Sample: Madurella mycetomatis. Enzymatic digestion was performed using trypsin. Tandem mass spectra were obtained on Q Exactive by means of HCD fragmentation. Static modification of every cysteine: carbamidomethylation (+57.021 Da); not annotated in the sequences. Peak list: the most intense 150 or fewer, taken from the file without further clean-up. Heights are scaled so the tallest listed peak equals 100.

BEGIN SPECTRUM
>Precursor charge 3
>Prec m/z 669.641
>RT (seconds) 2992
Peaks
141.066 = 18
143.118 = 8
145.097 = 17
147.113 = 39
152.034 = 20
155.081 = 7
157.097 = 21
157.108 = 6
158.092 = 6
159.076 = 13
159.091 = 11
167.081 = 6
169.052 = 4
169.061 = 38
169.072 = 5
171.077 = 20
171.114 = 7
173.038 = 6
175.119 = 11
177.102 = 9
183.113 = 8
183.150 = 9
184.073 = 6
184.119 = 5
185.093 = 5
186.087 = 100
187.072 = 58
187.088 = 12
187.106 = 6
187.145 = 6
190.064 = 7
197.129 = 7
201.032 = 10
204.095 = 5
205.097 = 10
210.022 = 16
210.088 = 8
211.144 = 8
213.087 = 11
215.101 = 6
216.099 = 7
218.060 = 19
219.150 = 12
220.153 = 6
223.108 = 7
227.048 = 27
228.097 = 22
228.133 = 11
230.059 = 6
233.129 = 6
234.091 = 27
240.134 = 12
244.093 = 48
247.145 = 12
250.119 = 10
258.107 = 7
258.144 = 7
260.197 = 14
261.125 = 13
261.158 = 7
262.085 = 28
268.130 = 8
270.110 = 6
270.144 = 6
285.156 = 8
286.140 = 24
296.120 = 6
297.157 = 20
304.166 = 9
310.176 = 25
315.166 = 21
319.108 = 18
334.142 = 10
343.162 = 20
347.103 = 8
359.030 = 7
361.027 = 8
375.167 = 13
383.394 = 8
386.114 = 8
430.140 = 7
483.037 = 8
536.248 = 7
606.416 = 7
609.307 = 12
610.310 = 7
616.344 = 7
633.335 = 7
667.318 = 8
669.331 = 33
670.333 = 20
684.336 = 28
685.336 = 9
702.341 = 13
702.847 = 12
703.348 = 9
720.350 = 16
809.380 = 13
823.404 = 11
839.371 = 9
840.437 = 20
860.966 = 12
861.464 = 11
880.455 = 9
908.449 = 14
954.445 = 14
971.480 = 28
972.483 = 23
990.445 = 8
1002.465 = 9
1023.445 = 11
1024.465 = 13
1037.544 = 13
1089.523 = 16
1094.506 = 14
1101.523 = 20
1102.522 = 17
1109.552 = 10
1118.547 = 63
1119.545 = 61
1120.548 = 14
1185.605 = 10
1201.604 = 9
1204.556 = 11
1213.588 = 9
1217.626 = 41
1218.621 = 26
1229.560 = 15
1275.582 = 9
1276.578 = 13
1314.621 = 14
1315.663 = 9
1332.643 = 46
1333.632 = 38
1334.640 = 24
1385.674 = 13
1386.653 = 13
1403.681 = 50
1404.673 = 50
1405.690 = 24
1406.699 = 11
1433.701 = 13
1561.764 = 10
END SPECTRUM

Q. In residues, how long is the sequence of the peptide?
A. Its length is 17 residues.

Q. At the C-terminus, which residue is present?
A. The residue is lysine (K).

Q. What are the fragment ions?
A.
147.113 y1
310.176 y2
684.336 y5
840.437 y6
971.480 y7
1118.547 y8
1217.626 y9
609.307 y9 2+
1332.643 y10
1403.681 y11
702.341 y11 2+
262.085 b2
319.108 b3
667.318 y5-NH3
823.404 y6-NH3
954.445 y7-NH3
1101.523 y8-NH3
1314.621 y10-H2O
1385.674 y11-H2O
1386.653 y11-NH3
430.140 b4-H2O
234.091 a2
228.133 internal GVA
244.093 internal GEG
268.130 internal EGV-H2O
286.140 internal EGV
343.162 internal GEGV
347.103 internal CGE
375.167 internal PYN
685.336 y5 isotope
702.847 y11 2+ isotope
703.348 y11 2+ 2nd isotope
972.483 y7 isotope
1102.522 y8-NH3 isotope
1119.545 y8 isotope
1120.548 y8 2nd isotope
1218.621 y9 isotope
1404.673 y11 isotope

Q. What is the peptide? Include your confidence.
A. TCGEGVADVFMRPYNYK
Assignment confidence: very strong, 99%

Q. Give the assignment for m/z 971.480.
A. m/z 971.480 is y7: the last 7 residues (MRPYNYK), charge 1+.

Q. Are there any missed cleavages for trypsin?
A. None present.

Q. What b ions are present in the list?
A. b2 and b3.

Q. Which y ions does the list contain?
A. y1, y2, y5, y6, y7, y8, y9, y10 and y11.